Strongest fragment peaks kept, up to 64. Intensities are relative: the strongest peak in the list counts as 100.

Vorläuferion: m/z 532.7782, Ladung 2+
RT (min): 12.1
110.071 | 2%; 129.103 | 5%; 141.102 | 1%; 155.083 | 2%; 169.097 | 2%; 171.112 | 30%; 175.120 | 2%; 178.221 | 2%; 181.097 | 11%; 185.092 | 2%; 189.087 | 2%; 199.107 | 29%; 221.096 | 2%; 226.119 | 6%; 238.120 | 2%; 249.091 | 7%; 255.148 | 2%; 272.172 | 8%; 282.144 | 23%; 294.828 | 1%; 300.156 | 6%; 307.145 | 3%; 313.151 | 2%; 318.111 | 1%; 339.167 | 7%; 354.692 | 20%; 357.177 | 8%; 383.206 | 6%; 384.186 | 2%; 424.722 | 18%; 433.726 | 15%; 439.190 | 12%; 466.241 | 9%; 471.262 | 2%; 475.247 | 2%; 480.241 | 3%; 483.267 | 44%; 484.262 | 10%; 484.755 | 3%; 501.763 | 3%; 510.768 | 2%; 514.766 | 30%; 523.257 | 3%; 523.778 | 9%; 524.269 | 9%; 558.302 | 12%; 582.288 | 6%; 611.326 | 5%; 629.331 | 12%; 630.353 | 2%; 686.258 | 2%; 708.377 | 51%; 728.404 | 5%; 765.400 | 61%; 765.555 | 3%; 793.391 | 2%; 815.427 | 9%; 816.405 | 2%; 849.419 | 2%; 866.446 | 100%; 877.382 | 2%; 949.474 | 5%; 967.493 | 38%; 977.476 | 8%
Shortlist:
1. PTTGPQPNPR (secure, 99%)
Calculated mass: 1063.5411 Da; Error: +0.7 ppm; Explained intensity: 78%; Measured neutral mass: 1063.542 Da; Peptide ends: one end was not made by the enzyme; Order not shown by the fragments: P7-N8
Peak annotations:
155.083 internal GP
171.112 a2
175.120 y1
181.097 b2-18
199.107 b2
226.119 internal PQ
255.148 y2-17
272.172 y2
282.144 b3-18
300.156 b3
339.167 b4-18
354.692 y6^2+
357.177 b4
383.206 y7^2+
384.186 internal TGPQ
424.722 y8-18^2+
433.726 y8^2+
466.241 y4-17
475.247 y9-18^2+
483.267 y4
484.262 y4 isotope
523.778 precursor-18^2+
524.269 precursor-17^2+
582.288 b6
611.326 y5
708.377 y6
765.400 y7
793.391 b8
849.419 y8-17
866.446 y8
967.493 y9

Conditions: Run on Orbitrap Fusion ETD, fragmented with HCD. Material: synthetic peptides.